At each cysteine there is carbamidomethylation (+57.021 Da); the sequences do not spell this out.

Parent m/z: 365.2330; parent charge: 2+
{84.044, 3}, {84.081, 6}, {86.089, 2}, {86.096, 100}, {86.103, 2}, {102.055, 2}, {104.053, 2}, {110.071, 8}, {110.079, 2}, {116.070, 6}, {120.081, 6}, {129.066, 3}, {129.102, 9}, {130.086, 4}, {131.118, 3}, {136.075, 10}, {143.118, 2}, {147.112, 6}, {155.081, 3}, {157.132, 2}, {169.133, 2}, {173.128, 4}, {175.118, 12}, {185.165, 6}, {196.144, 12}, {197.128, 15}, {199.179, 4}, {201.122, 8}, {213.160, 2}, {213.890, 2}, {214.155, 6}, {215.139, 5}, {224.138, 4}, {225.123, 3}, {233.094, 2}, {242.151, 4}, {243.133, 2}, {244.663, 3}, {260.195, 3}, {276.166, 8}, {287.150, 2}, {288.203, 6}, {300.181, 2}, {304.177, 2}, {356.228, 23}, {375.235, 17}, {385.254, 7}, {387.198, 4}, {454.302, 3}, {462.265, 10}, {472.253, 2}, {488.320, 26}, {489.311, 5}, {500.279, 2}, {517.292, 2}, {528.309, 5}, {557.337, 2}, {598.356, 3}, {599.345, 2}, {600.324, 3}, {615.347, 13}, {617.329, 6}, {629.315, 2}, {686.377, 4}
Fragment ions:
ion	m/z
immonium L/I	86.096
y4	488.320
prec-H2O(2+)	356.228
y3	375.235
y1	175.118
y2	276.166
int VT	201.122
int LV-CO	185.165
a3	214.155
int VT-CO	173.128
b3	242.151
b3-H2O	224.138
b5	454.302
y4(2+)	244.663
b2	129.066
int LV	213.160
Suggested sequence: AGILVTR (highly likely)
Modifications: none | Precursor error: -4.1 ppm | Explained intensity: 52% | Cleavages seen: 5 of 6 | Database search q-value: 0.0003 | Organism: Cricetulus griseus | Neutral mass: 728.451 Da

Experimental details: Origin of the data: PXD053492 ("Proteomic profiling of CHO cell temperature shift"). The specimen is from Cricetulus griseus. The sample: strain: CHO-K1 (monoclonal antibody producing); material: cells; medium: SFM-II; treatment: temperature shift to 31 °C. Enzyme used for proteolysis: trypsin. The instrument was Orbitrap Eclipse, and the fragmentation method was HCD.